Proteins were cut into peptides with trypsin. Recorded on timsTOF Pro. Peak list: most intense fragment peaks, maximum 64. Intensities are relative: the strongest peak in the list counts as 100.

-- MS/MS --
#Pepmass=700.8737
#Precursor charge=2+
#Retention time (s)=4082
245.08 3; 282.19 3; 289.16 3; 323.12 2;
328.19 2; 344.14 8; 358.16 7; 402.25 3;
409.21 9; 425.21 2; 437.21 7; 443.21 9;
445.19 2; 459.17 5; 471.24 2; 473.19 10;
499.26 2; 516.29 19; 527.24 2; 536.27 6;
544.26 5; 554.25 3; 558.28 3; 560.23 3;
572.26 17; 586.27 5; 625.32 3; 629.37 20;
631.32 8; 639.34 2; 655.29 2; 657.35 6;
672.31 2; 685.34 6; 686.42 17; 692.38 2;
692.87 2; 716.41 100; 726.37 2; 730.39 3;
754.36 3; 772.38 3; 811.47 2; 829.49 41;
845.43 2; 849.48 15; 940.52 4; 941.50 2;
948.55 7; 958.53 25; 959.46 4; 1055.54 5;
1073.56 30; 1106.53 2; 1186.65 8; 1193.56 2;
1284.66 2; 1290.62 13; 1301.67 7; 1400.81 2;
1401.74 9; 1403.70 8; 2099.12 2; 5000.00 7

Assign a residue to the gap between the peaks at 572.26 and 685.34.
The match is leucine or isoleucine (L/I): gap 113.08, residue mass 113.08.

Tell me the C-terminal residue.
R, arginine.

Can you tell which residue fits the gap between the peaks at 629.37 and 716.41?
The spacing comes out at 87.04. That corresponds to serine (S), residue mass 87.03.

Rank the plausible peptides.
1. VDLDEISLNINR (confidence 99%)

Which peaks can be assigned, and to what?
internal DE	245.08
y2	289.16
b3	328.19
internal DLD	344.14
internal LDE	358.16
y3	402.25
b4-H2O	425.21
b4	443.21
internal DEIS	445.19
internal LDEI	471.24
internal DLDE	473.19
y4-NH3	499.26
y4	516.29
a5	544.26
b5-H2O	554.25
b5	572.26
y5	629.37
a6	657.35
b6	685.34
y6	716.41
b7-H2O	754.36
b7	772.38
y7-H2O	811.47
y7	829.49
y8-H2O	940.52
y8-NH3	941.50
y8	958.53
y9-H2O	1055.54
y9	1073.56
y10	1186.65
y11-NH3	1284.66
y11	1301.67

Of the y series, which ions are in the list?
y2, y3, y4, y5, y6, y7, y8, y9, y10 and y11.

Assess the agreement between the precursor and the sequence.
From the calculated m/z, 700.8726, an error of +1.5 ppm follows.

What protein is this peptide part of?
Vacuolar protein sorting-associated protein 13 (XAT740_LOCUS26176, A0A814ZWL8, Adineta ricciae), residues 285 to 296; the same sequence is also encoded elsewhere (other genes: 9).